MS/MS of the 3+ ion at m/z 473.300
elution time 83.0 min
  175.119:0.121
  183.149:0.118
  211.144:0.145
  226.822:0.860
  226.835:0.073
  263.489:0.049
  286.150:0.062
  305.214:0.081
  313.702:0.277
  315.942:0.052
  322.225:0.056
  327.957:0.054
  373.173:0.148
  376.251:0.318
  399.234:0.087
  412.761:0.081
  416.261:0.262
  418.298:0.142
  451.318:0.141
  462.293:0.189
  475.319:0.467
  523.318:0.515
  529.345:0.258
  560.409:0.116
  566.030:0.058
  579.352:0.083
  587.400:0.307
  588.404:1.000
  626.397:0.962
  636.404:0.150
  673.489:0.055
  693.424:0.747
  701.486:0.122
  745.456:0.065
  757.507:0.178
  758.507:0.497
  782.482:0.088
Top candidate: [TMTpro]-AFLGVPIIQR - 99%
PTMs: a TMTpro tag on the N-terminus
Theoretical neutral mass: 1416.8778 Da
Share of listed intensity explained: 47%
Backbone bonds with an ion: 8 of 9
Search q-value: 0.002
Observed mass: 1416.878 Da
Fragment annotation: 175.12 y1, 183.15 internal PI-CO, 211.14 internal PI, 286.15 y2-NH3, 305.21 cleaved tag, 313.70 y5(2+), 376.25 b1, 399.23 y3-NH3, 416.26 y3, 523.32 b2, 529.35 y4, 626.40 y5, 636.40 b3, 693.42 b4, 782.48 y7

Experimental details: For digestion, trypsin was used. MS/MS acquired on Orbitrap Fusion Lumos.